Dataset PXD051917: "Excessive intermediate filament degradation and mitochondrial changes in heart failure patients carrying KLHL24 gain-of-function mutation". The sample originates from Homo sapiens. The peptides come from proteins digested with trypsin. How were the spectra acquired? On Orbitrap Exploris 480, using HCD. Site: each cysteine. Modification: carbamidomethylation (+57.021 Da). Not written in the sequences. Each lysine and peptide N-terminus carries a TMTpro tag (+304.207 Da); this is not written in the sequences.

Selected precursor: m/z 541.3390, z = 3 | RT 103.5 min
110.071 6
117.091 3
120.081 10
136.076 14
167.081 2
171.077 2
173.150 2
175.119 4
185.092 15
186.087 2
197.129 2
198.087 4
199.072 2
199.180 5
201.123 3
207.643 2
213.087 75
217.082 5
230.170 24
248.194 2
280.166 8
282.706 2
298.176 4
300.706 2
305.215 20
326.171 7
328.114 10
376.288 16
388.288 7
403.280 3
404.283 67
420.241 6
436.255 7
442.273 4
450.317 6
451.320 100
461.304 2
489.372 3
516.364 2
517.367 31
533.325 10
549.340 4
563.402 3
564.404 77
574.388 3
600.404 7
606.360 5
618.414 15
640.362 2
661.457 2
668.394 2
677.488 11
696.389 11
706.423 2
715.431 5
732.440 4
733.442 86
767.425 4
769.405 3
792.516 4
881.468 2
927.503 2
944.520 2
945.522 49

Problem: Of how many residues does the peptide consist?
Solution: The peptide has 9 residues.

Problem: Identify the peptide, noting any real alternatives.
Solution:
1. VITDPDILK	very high

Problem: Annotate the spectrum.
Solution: y1 = 451.320, b4 = 733.442, y2 = 564.404, int(DP) = 213.087, b1 = 404.283, b6 = 945.522, b2 = 517.367, intact tag = 305.215, a1 = 376.288, b3 = 618.414, int(DP-CO) = 185.092, y3 = 677.488, int(DPD) = 328.114, int(PDI) = 326.171, b3-H2O = 600.404, int(TD) = 217.082, b4-H2O = 715.431, y4 = 792.516, a2 = 489.372, y2++ = 282.706, int(TD-H2O) = 199.072, b6-H2O = 927.503